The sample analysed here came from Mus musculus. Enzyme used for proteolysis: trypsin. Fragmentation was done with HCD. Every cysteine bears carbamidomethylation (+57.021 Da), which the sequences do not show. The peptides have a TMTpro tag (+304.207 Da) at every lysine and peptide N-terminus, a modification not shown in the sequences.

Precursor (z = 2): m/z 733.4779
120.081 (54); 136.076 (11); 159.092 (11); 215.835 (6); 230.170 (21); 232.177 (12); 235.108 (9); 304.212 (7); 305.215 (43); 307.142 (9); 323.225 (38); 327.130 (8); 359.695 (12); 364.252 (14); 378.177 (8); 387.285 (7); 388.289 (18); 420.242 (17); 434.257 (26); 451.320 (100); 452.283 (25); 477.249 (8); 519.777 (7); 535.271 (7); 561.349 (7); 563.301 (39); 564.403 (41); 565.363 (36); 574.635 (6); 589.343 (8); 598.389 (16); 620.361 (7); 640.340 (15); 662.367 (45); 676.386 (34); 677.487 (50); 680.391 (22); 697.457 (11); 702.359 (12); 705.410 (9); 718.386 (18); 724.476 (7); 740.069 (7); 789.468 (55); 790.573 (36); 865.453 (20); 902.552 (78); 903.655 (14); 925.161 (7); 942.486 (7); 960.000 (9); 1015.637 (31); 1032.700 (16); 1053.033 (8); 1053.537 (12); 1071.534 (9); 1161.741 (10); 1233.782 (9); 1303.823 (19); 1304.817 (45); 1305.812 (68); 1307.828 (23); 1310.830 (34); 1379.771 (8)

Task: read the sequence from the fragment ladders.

In neutral form, the 2+ precursor at m/z 733.4779 has a mass of 1464.941 Da.

y series from the C-terminal end, starting value H2O + H+ (19.018):
y1 451.320: +432.302 = K(+304.21)
y2 564.403: +113.083 = L/I
y3 677.487: +113.084 = L/I
y4 790.573: +113.086 = L/I
y5 903.655: +113.082 = L/I
y6 1032.700: +129.045 = E
From the final y ion to the full peptide (MH+): 433.25 = E with the terminal +304.21

Start at 1.007 (a proton) and follow the b series from the N-terminus:
b1 434.257: +433.250 = E with the terminal +304.21
b2 563.301: +129.044 = E
b3 676.386: +113.085 = L/I
b4 789.468: +113.082 = L/I
b5 902.552: +113.084 = L/I
b6 1015.637: +113.085 = L/I
How far from the last b ion to MH+ minus water? 432.30 = K(+304.21)

Sequence matched: EEILLIK (theoretical mass 1464.941 Da). The ladders do not distinguish L from I.

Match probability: 0.99
Peak labels: 305.215 [intact tag] | 434.257 [b1] | 451.320 [y1] | 563.301 [b2] | 564.403 [y2] | 676.386 [b3] | 677.487 [y3] | 724.476 [parent-H2O++] | 789.468 [b4] | 790.573 [y4] | 902.552 [b5] | 903.655 [y5] | 1015.637 [b6] | 1032.700 [y6]